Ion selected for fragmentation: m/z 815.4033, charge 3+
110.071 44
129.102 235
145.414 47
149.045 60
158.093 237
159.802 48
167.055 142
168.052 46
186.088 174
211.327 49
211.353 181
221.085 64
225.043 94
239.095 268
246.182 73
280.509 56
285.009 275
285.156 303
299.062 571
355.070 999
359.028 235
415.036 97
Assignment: NAVVAKFEDEEHDEDTIKQVK
P(correct): 60%
Other contenders: anything else (40%)
Neutral mass: 2443.188 Da
Annotation: 246.182 is y2 +VK; 186.088 is b2 +NA; 285.156 is b3 +V; 129.102 is y1-H2O; 158.093 is a2; 110.071 is immonium H

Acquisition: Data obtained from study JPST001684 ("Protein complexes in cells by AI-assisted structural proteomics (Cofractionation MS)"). Sample organism: Bacillus subtilis subsp. subtilis str. 168. Sample details: strain: 168. Proteins were digested with trypsin. Spectrometer: Q Exactive.